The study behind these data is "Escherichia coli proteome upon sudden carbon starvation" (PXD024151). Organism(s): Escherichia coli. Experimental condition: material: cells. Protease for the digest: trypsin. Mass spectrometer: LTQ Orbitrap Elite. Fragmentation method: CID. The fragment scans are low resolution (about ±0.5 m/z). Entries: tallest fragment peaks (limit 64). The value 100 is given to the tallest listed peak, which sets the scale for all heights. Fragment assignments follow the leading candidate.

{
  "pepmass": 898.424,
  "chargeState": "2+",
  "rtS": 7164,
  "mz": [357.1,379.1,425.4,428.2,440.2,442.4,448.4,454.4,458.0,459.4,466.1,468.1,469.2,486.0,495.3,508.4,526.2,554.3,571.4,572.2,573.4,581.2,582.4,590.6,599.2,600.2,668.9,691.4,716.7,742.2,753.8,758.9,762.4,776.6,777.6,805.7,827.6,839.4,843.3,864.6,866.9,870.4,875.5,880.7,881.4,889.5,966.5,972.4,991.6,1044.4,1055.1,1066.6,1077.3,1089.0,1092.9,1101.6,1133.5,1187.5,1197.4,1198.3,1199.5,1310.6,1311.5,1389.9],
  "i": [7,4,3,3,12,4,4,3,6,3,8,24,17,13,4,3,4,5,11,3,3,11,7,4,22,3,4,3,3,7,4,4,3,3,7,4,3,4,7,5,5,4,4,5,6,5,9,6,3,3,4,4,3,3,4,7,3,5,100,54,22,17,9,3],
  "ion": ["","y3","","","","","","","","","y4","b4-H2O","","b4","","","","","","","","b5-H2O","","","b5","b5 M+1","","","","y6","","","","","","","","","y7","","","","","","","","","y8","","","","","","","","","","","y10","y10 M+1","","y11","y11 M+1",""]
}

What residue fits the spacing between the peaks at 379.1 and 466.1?
Taking the difference yields 87.0, in agreement with serine (S), residue mass 87.0.

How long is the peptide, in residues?
Residues: 15.

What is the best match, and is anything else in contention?
* ELGWLPQETFESGM[+15.9949]R, probability 99%

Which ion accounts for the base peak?
For m/z 1197.4, the assignment is y10: the last 10 residues (PQETFESGMR), charge 1+.

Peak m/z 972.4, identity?
mz=972.4; ion=y8; description=the last 8 residues (ETFESGMR), charge 1+

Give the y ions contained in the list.
y3, y4, y6, y7, y8, y10 and y11.

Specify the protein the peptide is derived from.
dTDP-glucose 4,6-dehydratase 2 (rffG, P27830), residues 311 to 325.